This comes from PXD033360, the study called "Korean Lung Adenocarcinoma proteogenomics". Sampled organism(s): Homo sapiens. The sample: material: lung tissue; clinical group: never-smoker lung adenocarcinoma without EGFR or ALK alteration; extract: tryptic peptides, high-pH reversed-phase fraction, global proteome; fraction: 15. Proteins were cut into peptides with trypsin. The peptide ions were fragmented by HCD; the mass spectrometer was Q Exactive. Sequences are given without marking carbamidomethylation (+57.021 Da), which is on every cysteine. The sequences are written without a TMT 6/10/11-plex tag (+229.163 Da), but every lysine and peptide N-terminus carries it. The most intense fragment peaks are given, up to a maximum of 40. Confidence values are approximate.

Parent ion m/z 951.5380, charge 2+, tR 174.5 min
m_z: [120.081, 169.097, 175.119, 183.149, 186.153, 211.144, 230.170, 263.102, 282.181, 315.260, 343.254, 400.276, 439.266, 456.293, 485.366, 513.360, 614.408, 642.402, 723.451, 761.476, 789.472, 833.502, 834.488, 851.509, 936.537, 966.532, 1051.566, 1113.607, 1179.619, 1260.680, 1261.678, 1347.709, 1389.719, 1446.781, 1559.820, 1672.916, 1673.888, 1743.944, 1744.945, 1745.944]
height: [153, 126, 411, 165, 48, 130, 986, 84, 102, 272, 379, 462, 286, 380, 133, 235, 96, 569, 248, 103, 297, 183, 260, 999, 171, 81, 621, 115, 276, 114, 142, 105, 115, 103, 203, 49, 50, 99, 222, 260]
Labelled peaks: 175.119 = y1; 456.293 = y4; 723.451 = y7; 851.509 = y8; 966.532 = y9; 1113.607 = y10; 1260.680 = y11; 1389.719 = y12; 1559.820 = y14; 343.254 = b1; 400.276 = b2; 513.360 = b3; 642.402 = b4; 789.472 = b5; 936.537 = b6; 1051.566 = b7; 1179.619 = b8; 1347.709 = b10; 1446.781 = b11; 439.266 = y4-NH3; 834.488 = y8-NH3; 315.260 = a1; 485.366 = a3; 614.408 = a4; 761.476 = a5; 169.097 = internal PA; 183.149 = internal PL-CO; 211.144 = internal PL; 263.102 = internal FD; 282.181 = internal PLA; 120.081 = Imm-F; 230.170 = intact tag; 1261.678 = y11 13C
Possible peptides: {"LGLEFFDQPAVPLAR": "almost certain, 99%"}
Backbone bonds with an ion: 11 of 14
Organism: Homo sapiens
Measured neutral mass: 1901.061 Da